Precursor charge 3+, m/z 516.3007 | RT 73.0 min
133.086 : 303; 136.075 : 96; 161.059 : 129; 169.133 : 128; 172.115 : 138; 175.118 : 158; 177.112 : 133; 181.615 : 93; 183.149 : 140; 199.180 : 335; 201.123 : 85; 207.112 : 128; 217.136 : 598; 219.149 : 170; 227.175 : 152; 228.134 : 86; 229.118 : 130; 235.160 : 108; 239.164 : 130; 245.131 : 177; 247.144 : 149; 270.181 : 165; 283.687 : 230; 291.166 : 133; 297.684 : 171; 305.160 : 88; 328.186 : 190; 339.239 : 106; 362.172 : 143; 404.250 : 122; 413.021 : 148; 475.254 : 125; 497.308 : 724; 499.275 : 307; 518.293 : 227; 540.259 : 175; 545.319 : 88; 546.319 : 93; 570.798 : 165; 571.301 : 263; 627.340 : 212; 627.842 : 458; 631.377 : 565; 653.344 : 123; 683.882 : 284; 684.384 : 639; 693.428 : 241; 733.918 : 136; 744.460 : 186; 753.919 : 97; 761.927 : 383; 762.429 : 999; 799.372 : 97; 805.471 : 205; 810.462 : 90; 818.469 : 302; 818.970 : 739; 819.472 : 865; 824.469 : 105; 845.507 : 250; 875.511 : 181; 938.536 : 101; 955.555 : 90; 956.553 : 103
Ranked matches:
  IDVFVQTLLNLGSK, 0.99
PTMs: none
Theoretical neutral mass: 1545.8766 Da
Error: +2.3 ppm
Intensity explained: 15%
Bonds covered: 9 of 13
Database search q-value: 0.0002
Species: Drosophila melanogaster
Neutral mass: 1545.880 Da
Stretches of unproven order: I1-D2, V5-Q6, G12-K14
Ions assigned: 201.123 [a2]; 229.118 [b2]; 291.166 [y3]; 328.186 [b3]; 404.250 [y4]; 475.254 [b4]; 518.293 [y5]; 631.377 [y6]; 744.460 [y7]; 845.507 [y8]; 955.555 [y9-H2O]; 956.553 [y9-H2O isotope]
Likely also present: SAKPIPVMILGVLIGRKSYSWTR (5+, m/z 515.30): 175.118 [y1]; 497.308 [b5]; 693.428 [b7]; 799.372 [y6]; 824.469 [b8]

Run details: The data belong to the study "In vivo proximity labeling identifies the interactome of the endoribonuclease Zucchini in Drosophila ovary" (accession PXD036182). The sample analysed here came from Drosophila melanogaster. TurboID proximity labeling in Drosophila ovaries was used to map the proximal proteome of the piRNA biogenesis endoribonuclease Zucchini (Zuc). Biotinylated peptides from ovaries expressing Zuc-TurboID were compared with a control TurboID construct, here a nuclear export signal (NES) TurboID. Conditions of this sample: material: ovary; genotype: transgenic Zucchini-TurboID; treatment: bait: Zucchini-TurboID; extract: streptavidin-enriched biotinylated peptides. The digest was prepared with trypsin. Tandem mass spectra were obtained on Orbitrap Eclipse by means of HCD fragmentation.